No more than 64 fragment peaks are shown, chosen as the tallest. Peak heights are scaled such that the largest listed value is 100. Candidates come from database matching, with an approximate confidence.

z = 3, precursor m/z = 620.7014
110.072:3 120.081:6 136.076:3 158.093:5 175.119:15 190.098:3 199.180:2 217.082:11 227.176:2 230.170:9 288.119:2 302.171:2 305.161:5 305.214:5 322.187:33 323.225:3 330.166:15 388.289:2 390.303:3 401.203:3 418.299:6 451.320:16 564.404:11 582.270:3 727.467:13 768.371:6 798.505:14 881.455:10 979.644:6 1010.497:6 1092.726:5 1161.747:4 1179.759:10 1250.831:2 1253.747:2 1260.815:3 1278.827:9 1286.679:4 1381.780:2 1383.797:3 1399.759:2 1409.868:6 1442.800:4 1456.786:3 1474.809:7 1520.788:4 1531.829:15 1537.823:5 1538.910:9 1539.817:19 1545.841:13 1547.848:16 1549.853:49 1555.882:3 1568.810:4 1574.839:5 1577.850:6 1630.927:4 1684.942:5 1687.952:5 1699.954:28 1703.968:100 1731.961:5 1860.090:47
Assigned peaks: y1 = 175.119, y2 = 322.187, y4 = 582.270, y6 = 768.371, y7 = 881.455, y8 = 1010.497, y9 = 1442.800, b1 = 418.299, b3 = 979.644, b4 = 1092.726, b5 = 1179.759, b6 = 1278.827, b7 = 1409.868, b8 = 1538.910, y1-NH3 = 158.093, y2-NH3 = 305.161, b5-H2O = 1161.747, b6-H2O = 1260.815, a1 = 390.303, a6 = 1250.831, precursor = 1860.090, ELS internal = 330.166, imm F = 120.081, whole tag = 305.214
Putative peptide: (+304.21)-LK(+304.21)ELSVMEFR
Confidence: very high, 99%
Runners-up: none found
Modified residues: a TMTpro tag on the N-terminus and a TMTpro tag on K2
Formula: C72[13C]14H144N16[15N]4O22S
Calculated monoisotopic mass: 1859.0836 Da
Precursor error: -0.7 ppm
Matched intensity: 35%
Bond coverage: 9 of 9
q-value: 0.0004
Protein match: Titin (TTN, A0A9F5I8Y1)
Residues: 26817-26826
Protein's organism: Python bivittatus
Observed mass: 1859.082 Da
Stretches of unproven order: none

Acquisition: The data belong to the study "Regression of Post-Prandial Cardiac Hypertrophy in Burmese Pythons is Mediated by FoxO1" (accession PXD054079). The biological material was derived from Python bivittatus. Experimental condition: material: heart ventricle tissue; mixed: pooled feeding timepoints (TMT multiplex). Peptides were produced with trypsin as the protease. Acquisition was done on Q Exactive HF-X. Fragment m/z values are singly charged equivalents where a charge could be assigned, and as recorded otherwise.